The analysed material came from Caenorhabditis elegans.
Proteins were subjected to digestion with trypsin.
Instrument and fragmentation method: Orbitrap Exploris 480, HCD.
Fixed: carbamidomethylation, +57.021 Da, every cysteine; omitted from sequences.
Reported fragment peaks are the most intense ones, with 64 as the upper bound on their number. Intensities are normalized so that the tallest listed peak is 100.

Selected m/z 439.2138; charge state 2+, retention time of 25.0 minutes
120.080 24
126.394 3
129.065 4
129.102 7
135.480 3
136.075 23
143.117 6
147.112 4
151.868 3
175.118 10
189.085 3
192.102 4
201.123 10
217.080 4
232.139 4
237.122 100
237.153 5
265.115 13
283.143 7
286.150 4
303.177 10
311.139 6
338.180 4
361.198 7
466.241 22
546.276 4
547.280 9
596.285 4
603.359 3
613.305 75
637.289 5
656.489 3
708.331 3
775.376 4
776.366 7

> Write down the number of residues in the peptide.
A total of 7 residues.

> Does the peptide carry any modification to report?
None.

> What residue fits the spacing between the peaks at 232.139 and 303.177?
Observed 71.038, residue mass 71.037, matched to alanine (A).

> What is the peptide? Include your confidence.
TYFYAGR, probability 99%

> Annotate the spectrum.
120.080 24 immonium F
126.394 3 unknown
129.065 4 int AG
129.102 7 unknown
135.480 3 unknown
136.075 23 immonium Y
143.117 6 unknown
147.112 4 unknown
151.868 3 unknown
175.118 10 y1
189.085 3 unknown
192.102 4 unknown
201.123 10 unknown
217.080 4 unknown
232.139 4 y2
237.122 100 a2
237.153 5 unknown
265.115 13 b2
283.143 7 int YF-CO
286.150 4 y3-NH3
303.177 10 y3
311.139 6 int YF
338.180 4 unknown
361.198 7 unknown
466.241 22 y4
546.276 4 unknown
547.280 9 unknown
596.285 4 y5-NH3
603.359 3 unknown
613.305 75 y5
637.289 5 unknown
656.489 3 unknown
708.331 3 unknown
775.376 4 unknown
776.366 7 y6

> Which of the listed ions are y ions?
y1, y2, y3, y4, y5 and y6.

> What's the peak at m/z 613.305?
For m/z 613.305, the assignment is y5: the last 5 residues (FYAGR), charge 1+.

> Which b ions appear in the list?
b2.